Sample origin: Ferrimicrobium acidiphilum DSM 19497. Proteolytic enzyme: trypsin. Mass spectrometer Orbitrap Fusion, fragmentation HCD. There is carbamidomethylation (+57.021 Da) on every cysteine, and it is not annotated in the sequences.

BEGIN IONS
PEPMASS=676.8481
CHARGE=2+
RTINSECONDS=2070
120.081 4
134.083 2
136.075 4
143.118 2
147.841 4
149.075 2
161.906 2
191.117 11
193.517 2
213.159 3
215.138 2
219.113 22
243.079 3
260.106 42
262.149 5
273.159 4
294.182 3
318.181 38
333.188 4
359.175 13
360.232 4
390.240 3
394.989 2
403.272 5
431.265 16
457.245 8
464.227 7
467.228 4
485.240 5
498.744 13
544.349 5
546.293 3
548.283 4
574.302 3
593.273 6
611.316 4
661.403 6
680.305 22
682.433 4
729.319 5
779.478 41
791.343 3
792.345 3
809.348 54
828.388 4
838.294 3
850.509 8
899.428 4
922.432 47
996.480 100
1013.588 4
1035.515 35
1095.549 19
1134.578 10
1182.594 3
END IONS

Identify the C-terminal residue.
R, arginine.

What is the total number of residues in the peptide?
It has 12 residues.

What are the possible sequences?
AFVLIESEMASR, confident, 99%

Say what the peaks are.
262.149	y2
333.188	y3
464.227	y4
593.273	y5
680.305	y6
809.348	y7
922.432	y8
1035.515	y9
1134.578	y10
219.113	b2
318.181	b3
431.265	b4
544.349	b5
791.343	y7-H2O
191.117	a2
403.272	a4
213.159	internal VL
120.081	imm F
Further peaks fit a co-eluting peptide: MQVPAVFDYER (2+), giving b2 260.106, b3 359.175, y3 467.228, y5 729.319, y6 828.388, y7 899.428, y8 996.480, y9 1095.549